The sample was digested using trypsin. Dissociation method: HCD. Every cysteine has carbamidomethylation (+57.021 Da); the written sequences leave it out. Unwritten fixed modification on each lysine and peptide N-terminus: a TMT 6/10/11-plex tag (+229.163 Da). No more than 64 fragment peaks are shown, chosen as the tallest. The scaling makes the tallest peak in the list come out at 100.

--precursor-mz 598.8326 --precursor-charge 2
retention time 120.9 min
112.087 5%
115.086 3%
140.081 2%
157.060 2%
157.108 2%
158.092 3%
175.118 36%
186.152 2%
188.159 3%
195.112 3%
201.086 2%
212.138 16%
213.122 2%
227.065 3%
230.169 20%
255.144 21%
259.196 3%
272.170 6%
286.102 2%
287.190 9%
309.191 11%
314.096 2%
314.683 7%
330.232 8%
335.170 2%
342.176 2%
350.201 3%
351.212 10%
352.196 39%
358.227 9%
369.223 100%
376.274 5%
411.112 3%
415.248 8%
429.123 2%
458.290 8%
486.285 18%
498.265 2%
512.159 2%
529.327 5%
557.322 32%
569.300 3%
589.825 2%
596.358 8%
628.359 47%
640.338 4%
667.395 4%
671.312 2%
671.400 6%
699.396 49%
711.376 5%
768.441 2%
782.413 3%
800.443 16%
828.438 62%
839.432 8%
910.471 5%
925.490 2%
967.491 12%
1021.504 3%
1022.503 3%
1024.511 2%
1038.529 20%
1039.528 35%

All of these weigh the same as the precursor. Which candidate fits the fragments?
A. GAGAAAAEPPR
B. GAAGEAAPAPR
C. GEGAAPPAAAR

Which one? A, GAGAAAAEPPR. For the b and y ions, the match counts are 19 for A, 9 for B and 3 for C.

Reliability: high
Annotated peaks: y1 (175.12), y2 (272.17), y3 (369.22), y4 (498.27), y5 (569.30), y6 (640.34), y7 (711.38), y8 (782.41), y9 (839.43), y10 (910.47), b1 (287.19), b2 (358.23), b3 (415.25), b4 (486.29), b5 (557.32), b6 (628.36), b7 (699.40), b8 (828.44), b9 (925.49), y1-H2O (157.11), y1-NH3 (158.09), y2-NH3 (255.14), y3-H2O (351.21), y3-NH3 (352.20), a1 (259.20), a2 (330.23), a4 (458.29), a5 (529.33), a7 (671.40), a8 (800.44), precursor-H2O 2+ (589.83), internal PP (195.11), internal AE (201.09), Imm-R-NH3 (112.09), intact tag (230.17)